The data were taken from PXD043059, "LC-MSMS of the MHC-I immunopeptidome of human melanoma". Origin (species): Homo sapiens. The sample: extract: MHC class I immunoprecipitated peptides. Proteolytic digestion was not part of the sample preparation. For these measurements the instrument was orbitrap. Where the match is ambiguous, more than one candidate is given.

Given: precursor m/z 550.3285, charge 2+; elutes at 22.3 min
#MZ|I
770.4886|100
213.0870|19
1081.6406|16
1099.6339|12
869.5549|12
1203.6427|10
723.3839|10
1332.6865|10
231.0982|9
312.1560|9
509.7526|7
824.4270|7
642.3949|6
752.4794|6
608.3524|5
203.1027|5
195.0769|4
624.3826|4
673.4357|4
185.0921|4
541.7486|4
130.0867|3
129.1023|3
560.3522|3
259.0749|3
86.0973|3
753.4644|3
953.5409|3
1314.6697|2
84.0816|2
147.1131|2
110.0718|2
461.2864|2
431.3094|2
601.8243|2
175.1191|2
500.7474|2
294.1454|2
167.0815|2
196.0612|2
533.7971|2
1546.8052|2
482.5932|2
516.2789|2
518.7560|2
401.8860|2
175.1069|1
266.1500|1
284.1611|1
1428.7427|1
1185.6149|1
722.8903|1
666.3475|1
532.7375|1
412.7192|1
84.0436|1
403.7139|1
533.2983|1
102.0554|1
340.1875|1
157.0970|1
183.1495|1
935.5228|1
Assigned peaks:
- y1 +K, 147.1131
- y3 +RK, 431.3094
- y4 +E, 560.3522
- y5 +L, 673.4357
- y6 +P, 770.4886
- y7 +V, 869.5549
- b2 +ET, 231.0982
- b8, 953.5409
- y1-H2O, 129.1023
- y1-NH3, 130.0867
- y6-H2O, 752.4794
- y6-NH3, 753.4644
- b2-H2O, 213.0870
- b3-H2O, 312.1560
- b8-H2O, 935.5228
- a1, 102.0554
- a2, 203.1027
- int. PLE, 340.1875
- int. PLERK, 624.3826
- Imm-E-H2O, 84.0436
- Imm-K-NH3, 84.0816
- Imm-L/I, 86.0973
Peptide call: ETVPLERKK
Assignment confidence: 99%
Theoretical neutral mass: 1098.6397 Da | Precursor mass error: +2.5 ppm | Intensity explained: 58% | Cleavages seen: 6 of 8 | Protein match: Heterogeneous nuclear ribonucleoproteins A2/B1 (HNRNPA2B1, P22626) | Residues: 6-14 | Species: Homo sapiens | Precursor neutral mass: 1098.642 Da